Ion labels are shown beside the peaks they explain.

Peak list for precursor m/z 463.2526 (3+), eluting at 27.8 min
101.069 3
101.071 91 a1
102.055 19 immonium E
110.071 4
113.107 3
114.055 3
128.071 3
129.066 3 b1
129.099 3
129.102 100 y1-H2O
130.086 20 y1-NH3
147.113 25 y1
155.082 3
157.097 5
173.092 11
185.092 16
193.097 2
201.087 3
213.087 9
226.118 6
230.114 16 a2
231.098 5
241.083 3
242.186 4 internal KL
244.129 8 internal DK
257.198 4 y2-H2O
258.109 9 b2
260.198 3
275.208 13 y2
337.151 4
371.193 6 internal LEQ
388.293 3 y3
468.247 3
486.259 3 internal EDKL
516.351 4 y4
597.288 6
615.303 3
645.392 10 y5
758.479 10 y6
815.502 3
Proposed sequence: [Carbamidomethyl]-AEEDKLEQIKK - 0.80; AE[Carbamidomethyl]EDKLEQIKK - 0.05
Protein match: Prolyl 4-hydroxylase subunit alpha-1 (P4HA1, P13674); Organism: Homo sapiens; Neutral mass: 1386.736 Da

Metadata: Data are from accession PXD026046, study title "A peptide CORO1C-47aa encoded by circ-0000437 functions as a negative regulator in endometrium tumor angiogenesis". The sample under study is from Homo sapiens. Proteins bound to the tagged peptide were pulled down from two endometrial cancer cell lines with anti-HA antibody and compared with IgG control pull-downs to find interaction partners. Recorded for this sample: strain: Ishikawa; material: cells; treatment: anti-HA immunoprecipitation. The protein sample was treated with trypsin for digestion. Instrument and fragmentation method: LTQ Orbitrap Elite, HCD.